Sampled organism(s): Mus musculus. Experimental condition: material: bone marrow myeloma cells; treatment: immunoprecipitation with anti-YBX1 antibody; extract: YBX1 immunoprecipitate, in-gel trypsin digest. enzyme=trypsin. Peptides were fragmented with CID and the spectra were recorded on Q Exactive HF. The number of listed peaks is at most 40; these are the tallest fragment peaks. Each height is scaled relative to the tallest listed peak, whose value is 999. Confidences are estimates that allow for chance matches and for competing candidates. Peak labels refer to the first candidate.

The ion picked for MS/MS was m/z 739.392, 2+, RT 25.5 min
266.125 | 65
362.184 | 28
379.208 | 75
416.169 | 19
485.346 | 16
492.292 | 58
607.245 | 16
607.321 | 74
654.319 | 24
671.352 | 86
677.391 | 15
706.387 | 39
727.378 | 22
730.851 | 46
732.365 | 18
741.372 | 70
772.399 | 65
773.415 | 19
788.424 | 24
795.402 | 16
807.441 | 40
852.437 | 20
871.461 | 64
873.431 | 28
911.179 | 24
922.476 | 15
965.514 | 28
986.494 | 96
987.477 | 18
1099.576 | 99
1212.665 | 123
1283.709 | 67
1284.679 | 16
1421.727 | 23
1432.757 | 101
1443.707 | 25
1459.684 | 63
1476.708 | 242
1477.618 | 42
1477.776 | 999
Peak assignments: 1477.78 precursor, 1212.67 y11, 1099.58 y10, 986.49 y9, 671.35 y6, 379.21 b3, 607.32 b5, 1283.71 y12, 772.40 y7, 266.13 b2, 871.46 y8, 492.29 b4, 807.44 b7, 706.39 b6, 654.32 y6-NH3
Call: H[Carbamidomethyl]ALLDVTPNAVDR 45%; or [Carbamidomethyl]-HALLDVTPNAVDR 45%
The site of the modification is ambiguous.
Protein match: Tight junction protein 1 (Tjp1, P39447); Protein positions: 703-715; Organism: Mus musculus; Measured neutral mass: 1476.769 Da